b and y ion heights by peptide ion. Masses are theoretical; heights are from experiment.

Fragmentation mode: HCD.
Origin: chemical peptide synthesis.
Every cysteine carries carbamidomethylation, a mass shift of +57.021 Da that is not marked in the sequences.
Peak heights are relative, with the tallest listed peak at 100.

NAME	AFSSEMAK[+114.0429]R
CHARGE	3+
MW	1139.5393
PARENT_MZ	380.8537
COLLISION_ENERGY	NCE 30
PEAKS
peak 922.441 9.0 (y7)
peak 835.409 21.0 (y6)
peak 748.377 52.0 (y5)
peak 619.334 100.0 (y4)
peak 488.294 91.0 (y3)
peak 461.724 2.0 (y7++)
peak 418.208 4.0 (y6++)
peak 417.257 40.0 (y2)
peak 310.171 6.0 (y4++)
peak 306.145 4.0 (b3)
peak 219.113 24.0 (b2)
peak 175.119 40.0 (y1)

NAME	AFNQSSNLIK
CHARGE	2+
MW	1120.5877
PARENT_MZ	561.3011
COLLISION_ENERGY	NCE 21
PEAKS
peak 975.489 9.0 (b9)
peak 903.489 67.0 (y8)
peak 862.405 6.0 (b8)
peak 789.446 27.0 (y7)
peak 749.321 1.0 (b7)
peak 661.388 54.0 (y6)
peak 574.356 19.0 (y5)
peak 548.246 8.0 (b5)
peak 525.783 26.0 (y9++)
peak 487.324 6.0 (y4)
peak 461.214 15.0 (b4)
peak 452.248 100.0 (y8++)
peak 395.227 2.0 (y7++)
peak 373.281 4.0 (y3)
peak 333.156 16.0 (b3)
peak 260.197 14.0 (y2)
peak 219.113 52.0 (b2)
peak 147.113 30.0 (y1)

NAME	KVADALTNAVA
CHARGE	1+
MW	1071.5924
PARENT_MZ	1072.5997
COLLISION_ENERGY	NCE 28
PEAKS
peak 983.552 100.0 (b10)
peak 884.484 64.0 (b9)
peak 813.446 20.0 (b8)
peak 699.404 27.0 (b7)
peak 659.372 3.0 (y7)
peak 598.356 37.0 (b6)
peak 485.272 13.0 (b5)
peak 414.235 14.0 (b4)
peak 299.208 4.0 (b3)

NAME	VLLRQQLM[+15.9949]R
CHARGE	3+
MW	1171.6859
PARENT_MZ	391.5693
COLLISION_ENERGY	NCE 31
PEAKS
peak 691.356 5.7 (y5)
peak 537.316 65.7 (y8++)
peak 480.774 100.0 (y7++)
peak 435.238 5.7 (y3)
peak 424.232 8.6 (y6++)
peak 322.154 5.7 (y2)
peak 213.160 14.3 (b2)
peak 175.119 25.7 (y1)

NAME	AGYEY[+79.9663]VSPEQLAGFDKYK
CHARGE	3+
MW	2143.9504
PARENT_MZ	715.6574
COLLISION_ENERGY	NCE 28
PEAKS
peak 1382.695 12.0 (y12)
peak 1295.663 13.0 (y11)
peak 1204.456 13.0 (b10)
peak 1076.397 28.0 (b9)
peak 941.509 52.0 (y8)
peak 927.422 59.0 (y15++)
peak 918.398 59.0 (b16++)
peak 862.900 60.0 (y14++)
peak 850.302 44.0 (b7)
peak 828.425 100.0 (y7)
peak 763.270 34.0 (b6)
peak 757.388 98.0 (y6)
peak 741.385 35.0 (y13++)
peak 691.851 74.0 (y12++)
peak 664.201 17.0 (b5)
peak 648.335 77.0 (y11++)
peak 471.258 12.0 (y8++)
peak 438.271 14.0 (y3)
peak 421.172 13.0 (b4)
peak 414.716 12.0 (y7++)
peak 310.176 10.0 (y2)
peak 292.129 33.0 (b3)
peak 147.113 9.0 (y1)
peak 129.066 11.0 (b2)